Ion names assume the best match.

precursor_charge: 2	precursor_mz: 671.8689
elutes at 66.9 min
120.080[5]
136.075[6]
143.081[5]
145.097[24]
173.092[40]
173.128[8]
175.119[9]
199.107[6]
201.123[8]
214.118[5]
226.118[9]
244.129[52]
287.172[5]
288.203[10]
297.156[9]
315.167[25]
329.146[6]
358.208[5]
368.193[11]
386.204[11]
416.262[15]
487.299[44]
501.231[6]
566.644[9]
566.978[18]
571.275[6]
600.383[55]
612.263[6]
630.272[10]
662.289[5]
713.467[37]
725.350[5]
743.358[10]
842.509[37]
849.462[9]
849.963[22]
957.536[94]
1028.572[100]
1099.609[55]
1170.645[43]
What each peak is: [(175.119, "y1+ +R"), (288.203, "y2+ +L"), (416.262, "y3+ +Q"), (487.299, "y4+ +A"), (600.383, "y5+ +I"), (713.467, "y6+ +I"), (842.509, "y7+ +E"), (957.536, "y8+ +D"), (1028.572, "y9+ +A"), (1099.609, "y10+ +A"), (1170.645, "y11+ +A"), (173.092, "b2+ +TA"), (244.129, "b3+ +A"), (315.167, "b4+ +A"), (386.204, "b5+ +A"), (501.231, "b6+ +D"), (630.272, "b7+ +E"), (743.358, "b8+ +I"), (226.118, "b3-H2O+"), (297.156, "b4-H2O+"), (368.193, "b5-H2O+"), (612.263, "b7-H2O+"), (725.350, "b8-H2O+"), (145.097, "a2+"), (287.172, "a4+"), (358.208, "a5+"), (143.081, "int AA"), (214.118, "int AAA"), (329.146, "int AAAD")]
Rank 1: TAAAADEIIAQLR
Posterior probability: 0.99
Elemental formula: C57H99N17O20
Calculated mass: 1341.7252 Da
Intensity explained: 88%
Backbone bonds with an ion: 11 of 12
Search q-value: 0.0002

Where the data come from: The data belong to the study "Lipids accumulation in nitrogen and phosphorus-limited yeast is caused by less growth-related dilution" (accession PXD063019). Species in the dataset: Yarrowia lipolytica and Rhodotorula toruloides. Sample details: strain: IFO0880; material: cells; method: label-free data-dependent acquisition, Orbitrap Fusion Lumos. Proteins were subjected to digestion with trypsin. Fragmentation | HCD.